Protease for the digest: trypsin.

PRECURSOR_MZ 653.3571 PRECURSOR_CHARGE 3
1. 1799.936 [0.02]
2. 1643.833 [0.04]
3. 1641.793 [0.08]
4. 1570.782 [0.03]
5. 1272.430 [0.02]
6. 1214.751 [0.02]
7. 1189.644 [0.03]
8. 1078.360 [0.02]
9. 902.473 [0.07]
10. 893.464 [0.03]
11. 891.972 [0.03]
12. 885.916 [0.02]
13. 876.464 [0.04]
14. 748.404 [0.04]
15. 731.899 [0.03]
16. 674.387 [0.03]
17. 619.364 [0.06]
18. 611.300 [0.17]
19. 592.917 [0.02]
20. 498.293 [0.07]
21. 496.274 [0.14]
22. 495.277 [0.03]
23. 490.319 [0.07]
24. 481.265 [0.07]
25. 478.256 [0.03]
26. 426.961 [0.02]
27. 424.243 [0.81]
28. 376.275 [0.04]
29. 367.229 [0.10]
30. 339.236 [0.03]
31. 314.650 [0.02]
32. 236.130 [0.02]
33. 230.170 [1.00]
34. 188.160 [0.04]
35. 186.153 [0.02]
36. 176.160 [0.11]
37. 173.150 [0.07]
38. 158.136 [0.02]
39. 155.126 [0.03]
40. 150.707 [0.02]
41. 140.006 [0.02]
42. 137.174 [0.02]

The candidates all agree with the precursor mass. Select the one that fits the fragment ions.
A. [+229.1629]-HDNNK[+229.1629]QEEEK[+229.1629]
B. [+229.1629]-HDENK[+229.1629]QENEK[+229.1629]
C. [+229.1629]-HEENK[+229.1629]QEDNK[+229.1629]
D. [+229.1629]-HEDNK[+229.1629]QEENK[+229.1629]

Option D: [+229.1629]-HEDNK[+229.1629]QEENK[+229.1629].

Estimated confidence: 99%
Interpreted peaks:
230.170 whole tag
339.236 a1
367.229 b1
376.275 y1
490.319 y2
496.274 b2
611.300 b3
619.364 y3
674.387 y7^2+
731.899 y8^2+
748.404 y4
876.464 y5